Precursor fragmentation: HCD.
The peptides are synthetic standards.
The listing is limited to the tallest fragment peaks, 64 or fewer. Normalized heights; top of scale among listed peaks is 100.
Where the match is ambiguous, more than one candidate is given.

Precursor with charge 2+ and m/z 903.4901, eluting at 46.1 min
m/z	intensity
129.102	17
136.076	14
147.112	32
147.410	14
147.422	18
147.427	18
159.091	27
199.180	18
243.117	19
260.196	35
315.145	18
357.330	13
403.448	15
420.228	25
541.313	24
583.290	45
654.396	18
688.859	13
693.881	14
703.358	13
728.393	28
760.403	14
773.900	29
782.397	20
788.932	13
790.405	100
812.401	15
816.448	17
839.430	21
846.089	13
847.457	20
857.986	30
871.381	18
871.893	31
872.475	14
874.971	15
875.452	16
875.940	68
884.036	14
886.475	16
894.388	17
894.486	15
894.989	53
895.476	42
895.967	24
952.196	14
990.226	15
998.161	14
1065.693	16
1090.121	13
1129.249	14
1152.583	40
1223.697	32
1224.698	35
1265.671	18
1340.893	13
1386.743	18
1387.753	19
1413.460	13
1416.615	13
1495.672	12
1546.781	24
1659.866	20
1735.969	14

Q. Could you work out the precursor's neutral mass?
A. In daltons, 1804.966, from (m/z − 1.00728) × 2.

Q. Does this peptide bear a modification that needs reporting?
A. Yes, record carbamidomethylation on C12.

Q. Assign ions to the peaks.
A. y1-H2O (129.102) | immonium Y (136.076) | y1 (147.112) | immonium W (159.091) | a2 (199.180) | y2 (260.196) | internal-WQ (315.145) | y3 (420.228) | b4 (541.313) | y4 (583.290) | b5 (654.396) | y11-NH3²⁺ (688.859) | b11²⁺ (693.881) | b12²⁺ (773.900) | y12²⁺ (790.405) | prec-H2O²⁺ (894.486) | y9 (1152.583) | b10 (1223.697) | b10 iso1 (1224.698) | y10 (1265.671) | b11 (1386.743) | b11 iso1 (1387.753) | b12 (1546.781) | b13 (1659.866)

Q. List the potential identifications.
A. LLWQLNGRLEYC(cam)LK
How sure: confident
Next best: nothing close

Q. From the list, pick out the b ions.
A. b4, b5, b10, b11, b12 and b13.

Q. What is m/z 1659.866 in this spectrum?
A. m/z 1659.866: b13, the first 13 residues (LLWQLNGRLEYCL), charge 1+.

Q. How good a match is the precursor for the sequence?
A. The calculated m/z is 903.4902, so the error is -0.1 ppm.

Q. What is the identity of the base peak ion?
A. The identity of the m/z 790.405 peak is y12²⁺: the last 12 residues (WQLNGRLEYCLK), charge 2+.